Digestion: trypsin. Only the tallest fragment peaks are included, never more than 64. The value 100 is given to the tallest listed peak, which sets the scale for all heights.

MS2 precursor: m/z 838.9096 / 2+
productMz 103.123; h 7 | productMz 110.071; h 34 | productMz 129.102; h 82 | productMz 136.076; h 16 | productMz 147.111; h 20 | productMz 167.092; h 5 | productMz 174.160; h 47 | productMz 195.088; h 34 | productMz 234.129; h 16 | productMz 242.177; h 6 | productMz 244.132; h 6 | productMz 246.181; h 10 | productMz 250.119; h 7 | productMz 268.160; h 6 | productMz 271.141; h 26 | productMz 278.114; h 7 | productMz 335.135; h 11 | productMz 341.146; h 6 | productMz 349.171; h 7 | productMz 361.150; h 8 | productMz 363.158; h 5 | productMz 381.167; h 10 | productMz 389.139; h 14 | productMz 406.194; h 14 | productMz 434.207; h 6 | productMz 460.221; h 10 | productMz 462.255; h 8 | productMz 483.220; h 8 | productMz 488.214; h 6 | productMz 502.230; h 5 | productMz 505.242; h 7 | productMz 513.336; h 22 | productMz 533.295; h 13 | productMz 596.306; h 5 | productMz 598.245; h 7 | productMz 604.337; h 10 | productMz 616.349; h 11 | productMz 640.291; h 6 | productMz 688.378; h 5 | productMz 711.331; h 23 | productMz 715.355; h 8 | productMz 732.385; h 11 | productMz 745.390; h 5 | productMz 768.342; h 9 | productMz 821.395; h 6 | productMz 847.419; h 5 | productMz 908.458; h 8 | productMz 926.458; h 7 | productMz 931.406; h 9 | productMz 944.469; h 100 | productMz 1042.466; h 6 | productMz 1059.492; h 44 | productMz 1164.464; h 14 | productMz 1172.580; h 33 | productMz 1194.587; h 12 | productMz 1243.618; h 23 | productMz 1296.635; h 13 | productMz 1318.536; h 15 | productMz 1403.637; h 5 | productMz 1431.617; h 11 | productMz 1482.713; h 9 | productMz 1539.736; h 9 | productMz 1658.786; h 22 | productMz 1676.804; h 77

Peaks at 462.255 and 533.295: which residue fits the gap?
With a residue mass of 71.037, alanine (A) matches the gap of 71.040.

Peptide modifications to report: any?
No reportable modification.

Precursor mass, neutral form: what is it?
A neutral mass of 1675.805 Da follows from (m/z − 1.00728) × 2.

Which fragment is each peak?
y1 = 147.11, y3 = 349.17, y4 = 462.26, y5 = 533.30, y6 = 604.34, y7 = 732.39, y8 = 847.42, y9 = 944.47, y10 = 1059.49, y11 = 1172.58, y12 = 1243.62, b3 = 271.14, b4 = 434.21, b5 = 505.24, y7-NH3 = 715.36, y9-H2O = 926.46, y10-NH3 = 1042.47, b5-NH3 = 488.21, a2 = 129.10, p = 1676.80, NY-CO internal = 250.12, NY internal = 278.11, GNY internal = 335.14, PDQ internal = 341.15, PDQAA internal = 483.22, PDQAAI internal = 596.31, imm. Y = 136.08

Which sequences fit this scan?
VGNYALDPDQAAIDSK
Chance of being right: 0.99

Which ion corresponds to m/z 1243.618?
Identity of m/z 1243.618: y12 - the last 12 residues (ALDPDQAAIDSK), charge 1+.

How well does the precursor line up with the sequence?
Theoretical m/z = 838.9099, thus error = -0.4 ppm.

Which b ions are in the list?
b3, b4 and b5.